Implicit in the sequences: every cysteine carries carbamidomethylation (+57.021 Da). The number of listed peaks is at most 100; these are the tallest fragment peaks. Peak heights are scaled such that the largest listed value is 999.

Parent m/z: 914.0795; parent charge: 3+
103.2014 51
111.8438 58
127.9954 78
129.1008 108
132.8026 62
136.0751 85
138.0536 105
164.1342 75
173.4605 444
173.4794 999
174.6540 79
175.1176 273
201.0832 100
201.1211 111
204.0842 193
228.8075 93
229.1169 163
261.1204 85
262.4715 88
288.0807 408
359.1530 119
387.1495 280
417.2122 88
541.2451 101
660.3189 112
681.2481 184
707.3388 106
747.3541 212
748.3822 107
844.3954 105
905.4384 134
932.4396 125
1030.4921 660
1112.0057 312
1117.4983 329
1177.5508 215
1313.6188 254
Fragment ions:
y1 +R: 175.1176
y8: 905.4384
y10 +PD: 1117.4983
y12 +PV: 1313.6188
y17++: 932.4396
y19++ +PV: 1030.4921
y20++ +Y: 1112.0057
y21++ +M: 1177.5508
b3 +DGD: 288.0807
b4 +V: 387.1495
b6 +MY: 681.2481
a4: 359.1530
internal-YP: 261.1204
internal-YPVG: 417.2122
imm. Y: 136.0751
Shortlist:
1. DGDVMYPVGYSDKPVPDTSVQEADR | probable, 90%
Elemental formula: C117H178N30O44S
Monoisotopic mass: 2739.2334 Da
Precursor error: -6.1 ppm
Bond coverage: 9 of 24
Observed mass: 2739.217 Da
Residues the ladder does not order: D1-D3, P7-V8, G9-K13, P14-V15, P16-D17, T18-D24

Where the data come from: Species of origin: Labeo rohita. SDS lysis, FASP trypsin digestion, C18 tip cleanup; 1 ug peptides on Easy-nLC 1200 with Orbitrap Fusion, 120 min gradient, DDA, label-free quantification. Recorded for this sample: material: intestine tissue; treatment: vehicle (PBS injection); time: 48 hours post infection. The proteins had been digested by trypsin. Instrument: Orbitrap Fusion, HCD.